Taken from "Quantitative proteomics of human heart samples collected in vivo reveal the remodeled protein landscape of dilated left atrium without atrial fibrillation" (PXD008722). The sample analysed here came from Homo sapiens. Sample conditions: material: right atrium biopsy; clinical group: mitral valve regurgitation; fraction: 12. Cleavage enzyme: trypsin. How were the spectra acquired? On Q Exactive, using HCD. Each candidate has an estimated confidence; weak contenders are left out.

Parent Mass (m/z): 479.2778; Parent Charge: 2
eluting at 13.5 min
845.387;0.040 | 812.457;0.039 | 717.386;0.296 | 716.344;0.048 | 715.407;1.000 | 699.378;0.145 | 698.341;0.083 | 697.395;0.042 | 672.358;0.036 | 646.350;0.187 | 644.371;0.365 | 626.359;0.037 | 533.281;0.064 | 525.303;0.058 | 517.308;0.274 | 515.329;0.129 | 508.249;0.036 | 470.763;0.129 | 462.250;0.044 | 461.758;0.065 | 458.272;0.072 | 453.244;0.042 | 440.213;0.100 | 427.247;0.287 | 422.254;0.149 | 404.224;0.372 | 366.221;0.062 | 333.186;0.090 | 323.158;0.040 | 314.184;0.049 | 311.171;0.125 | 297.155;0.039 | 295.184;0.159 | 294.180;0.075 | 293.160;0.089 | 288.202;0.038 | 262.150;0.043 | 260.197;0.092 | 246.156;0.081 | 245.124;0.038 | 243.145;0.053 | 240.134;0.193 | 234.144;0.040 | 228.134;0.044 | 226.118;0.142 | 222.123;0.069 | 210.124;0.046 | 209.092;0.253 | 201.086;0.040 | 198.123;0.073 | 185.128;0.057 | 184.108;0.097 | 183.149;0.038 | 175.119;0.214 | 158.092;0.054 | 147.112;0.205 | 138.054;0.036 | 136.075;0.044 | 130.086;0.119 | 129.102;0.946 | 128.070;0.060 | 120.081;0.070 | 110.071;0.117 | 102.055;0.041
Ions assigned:
y1: 175.119
y2: 288.202
y4: 515.329
y5: 644.371
y6: 715.407
y7++: 422.254
b2: 243.145
b3: 314.184
y1-NH3: 158.092
y5-H2O: 626.359
y6-H2O: 697.395
b2-NH3: 226.118
b3-NH3: 297.155
p-NH3++: 470.763
imm(E): 102.055
Top candidate: NKAENLLR
How sure: almost certain
Modified residues: none | Chemical formula: C40H72N14O13 | Monoisotopic mass: 956.5403 Da | Precursor error: +0.7 ppm | Backbone bonds with an ion: 6 of 7 | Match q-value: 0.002 | Protein: Phosphatidylinositol 3-kinase regulatory subunit alpha (PIK3R1, P27986) | Taxon: Homo sapiens | Precursor neutral mass: 956.541 Da